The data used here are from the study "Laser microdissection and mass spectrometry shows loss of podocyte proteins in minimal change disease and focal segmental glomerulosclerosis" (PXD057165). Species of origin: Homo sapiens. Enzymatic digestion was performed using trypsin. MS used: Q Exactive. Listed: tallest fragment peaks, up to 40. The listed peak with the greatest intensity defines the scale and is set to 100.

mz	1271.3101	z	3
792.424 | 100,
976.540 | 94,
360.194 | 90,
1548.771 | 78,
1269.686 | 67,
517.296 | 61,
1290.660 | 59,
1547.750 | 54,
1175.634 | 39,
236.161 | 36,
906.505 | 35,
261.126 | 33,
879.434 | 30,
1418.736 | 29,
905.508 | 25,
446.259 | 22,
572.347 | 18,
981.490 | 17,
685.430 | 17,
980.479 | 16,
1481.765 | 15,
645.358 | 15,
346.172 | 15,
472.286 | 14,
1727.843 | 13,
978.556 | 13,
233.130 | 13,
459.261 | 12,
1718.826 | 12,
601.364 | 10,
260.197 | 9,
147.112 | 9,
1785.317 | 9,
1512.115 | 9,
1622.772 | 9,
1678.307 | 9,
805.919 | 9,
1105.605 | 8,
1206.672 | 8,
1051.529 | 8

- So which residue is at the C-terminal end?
  K, lysine.

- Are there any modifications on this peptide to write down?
  Yes, oxidation on M1.

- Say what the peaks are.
  * 147.11 = y1 +K
* 260.20 = y2 +L
* 446.26 = y4 +GE
* 517.30 = y5 +A
* 645.36 = y6 +Q
* 792.42 = y7 +F
* 905.51 = y8 +L
* 976.54 = y9 +A
* 1175.63 = y11 +AQ
* 1290.66 = y12 +D
* 1418.74 = y13 +Q
* 1547.75 = y14 +E
* 261.13 = b2 +M[Oxidation]L
* 360.19 = b3 +V
* 459.26 = b4 +V
* 572.35 = b5 +L
* 685.43 = b6 +L
* 1269.69 = b11
* 1481.77 = b13 +PD
* 879.43 = y16-NH3++
* 233.13 = a2

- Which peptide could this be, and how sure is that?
  M[Oxidation]LVVLLQANRDPDAGIDEAQVEQDAQALFQAGELK [0.99]

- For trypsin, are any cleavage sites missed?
  1 skipped, after R10.

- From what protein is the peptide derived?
  Annexin A5 (ANXA5, P08758), residues 152 to 186.

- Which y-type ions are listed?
  y1, y2, y4, y5, y6, y7, y8, y9, y11, y12, y13 and y14.

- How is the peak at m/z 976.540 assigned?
  m/z: 976.540 | Ion: y9 | Description: the last 9 residues (ALFQAGELK), charge 1+